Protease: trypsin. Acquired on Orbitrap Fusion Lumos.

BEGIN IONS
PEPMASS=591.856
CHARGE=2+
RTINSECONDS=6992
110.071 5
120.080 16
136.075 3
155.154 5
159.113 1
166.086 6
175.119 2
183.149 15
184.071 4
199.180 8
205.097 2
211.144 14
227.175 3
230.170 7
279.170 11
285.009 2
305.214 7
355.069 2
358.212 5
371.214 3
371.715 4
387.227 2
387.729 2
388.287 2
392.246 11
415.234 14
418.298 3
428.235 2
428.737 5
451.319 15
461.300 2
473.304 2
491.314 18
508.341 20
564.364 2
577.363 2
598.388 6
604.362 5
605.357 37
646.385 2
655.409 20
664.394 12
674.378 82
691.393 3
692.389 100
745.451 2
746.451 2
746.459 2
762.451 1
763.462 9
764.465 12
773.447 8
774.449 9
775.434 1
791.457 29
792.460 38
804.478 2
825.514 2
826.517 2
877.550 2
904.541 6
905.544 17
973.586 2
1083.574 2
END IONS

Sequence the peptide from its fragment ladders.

The precursor has m/z 591.856 and charge 2+, which gives a neutral mass of 1181.697 Da.

The b ladder begins at 1.007 (a proton) and is read from the N-terminus:
b1 392.246: +391.239 = S with the terminal +304.21
b2 491.314: +99.068 = V
b3 605.357: +114.043 = N
b4 692.389: +87.032 = S
b5 791.457: +99.068 = V
b6 904.541: +113.084 = L/I
Last b ion to whole peptide (MH+, less water): 260.15 = a gap that may be F + L/I (this step gives no order)

Result: [TMTpro]-SVNSVL(260.15 Da), incomplete where a mass is shown. Mass does not tell L from I, so L stands for either.

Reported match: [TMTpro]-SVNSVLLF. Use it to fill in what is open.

The gap of 260.15 is LF, calculated 260.152.
Its calculated mass is 1181.698 Da, and the precursor gives 1181.697.

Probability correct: 90%
Labelled peaks: 120.080 (imm. F) | 166.086 (y1) | 199.180 (int LL-CO) | 227.175 (int LL) | 279.170 (y2) | 305.214 (cleaved tag) | 392.246 (b1) | 473.304 (b2-H2O) | 491.314 (b2) | 577.363 (a3) | 605.357 (b3) | 664.394 (a4) | 674.378 (b4-H2O) | 692.389 (b4) | 763.462 (a5) | 773.447 (b5-H2O) | 791.457 (b5) | 904.541 (b6)